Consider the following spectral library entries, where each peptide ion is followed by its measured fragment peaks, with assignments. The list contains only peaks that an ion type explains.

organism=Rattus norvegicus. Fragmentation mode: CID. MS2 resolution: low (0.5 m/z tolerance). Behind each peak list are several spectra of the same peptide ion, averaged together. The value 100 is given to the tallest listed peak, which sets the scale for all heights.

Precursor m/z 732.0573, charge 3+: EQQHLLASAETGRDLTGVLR
MZ=505.20|INT=19 (b4-H2O)
MZ=544.60|INT=28 (y10++)
MZ=603.90|INT=17 (y17+++)
MZ=618.30|INT=24 (b5-H2O)
MZ=636.30|INT=3 (b5)
MZ=658.40|INT=10 (y6)
MZ=659.50|INT=3 (y6 isotope)
MZ=688.10|INT=31 (y13++)
MZ=723.60|INT=45 (y14++)
MZ=760.10|INT=9 (b14-H2O++)
MZ=773.50|INT=2 (y7)
MZ=780.20|INT=100 (y15++)
MZ=836.70|INT=57 (y16++)
MZ=905.30|INT=40 (y17++)
MZ=969.30|INT=15 (y18++)
How sure: 99%

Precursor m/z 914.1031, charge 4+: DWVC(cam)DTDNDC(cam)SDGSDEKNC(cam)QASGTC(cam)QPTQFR
MZ=302.10|INT=18 (b2)
MZ=322.20|INT=16 (y2)
MZ=324.90|INT=13 (y5++)
MZ=401.10|INT=15 (b3)
MZ=648.40|INT=100 (y5)
MZ=649.50|INT=27 (y5 isotope)
MZ=776.40|INT=36 (y6)
MZ=892.00|INT=28 (y15++)
MZ=936.40|INT=21 (y7 or b16++)
MZ=991.40|INT=13 (b17-H2O++)
MZ=1085.10|INT=16 (y28+++)
MZ=1086.40|INT=16 (y19++)
MZ=1118.30|INT=28 (y29+++)
MZ=1237.10|INT=32 (b21++)
MZ=1271.50|INT=13 (b22-H2O++)
MZ=1280.60|INT=21 (b22++)
MZ=1281.30|INT=15 (b10)
MZ=1359.80|INT=16 (b24++)
MZ=1503.90|INT=37 (b26++)
How sure: 99%

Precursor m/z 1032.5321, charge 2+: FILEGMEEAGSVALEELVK
MZ=488.40|INT=15 (y4)
MZ=617.40|INT=24 (y5)
MZ=730.50|INT=32 (y6)
MZ=801.40|INT=100 (y7)
MZ=802.50|INT=33 (y7 isotope)
MZ=820.30|INT=16 (b7)
MZ=900.60|INT=29 (y8)
MZ=901.50|INT=12 (y8 isotope)
MZ=949.30|INT=28 (b8)
MZ=950.30|INT=13 (b8 isotope)
MZ=987.50|INT=44 (y9)
MZ=988.50|INT=18 (y9 isotope)
MZ=1002.40|INT=28 (b9-H2O)
MZ=1003.40|INT=16 (b9-H2O isotope)
MZ=1020.30|INT=19 (b9)
MZ=1077.30|INT=21 (b10)
MZ=1115.50|INT=49 (y11)
MZ=1116.60|INT=23 (y11 isotope)
MZ=1244.80|INT=45 (y12)
MZ=1245.50|INT=63 (b12-H2O)
MZ=1246.50|INT=25 (b12-H2O isotope)
MZ=1263.40|INT=24 (b12)
MZ=1264.50|INT=11 (b12 isotope)
MZ=1316.50|INT=15 (b13-H2O)
MZ=1334.40|INT=17 (b13)
MZ=1373.60|INT=21 (y13)
MZ=1374.70|INT=17 (y13 isotope)
MZ=1447.50|INT=14 (b14)
MZ=1558.50|INT=10 (b15-H2O)
MZ=1561.60|INT=20 (y15)
MZ=1562.60|INT=12 (y15 isotope)
MZ=1576.50|INT=14 (b15)
MZ=1917.70|INT=17 (b18)
How sure: 99%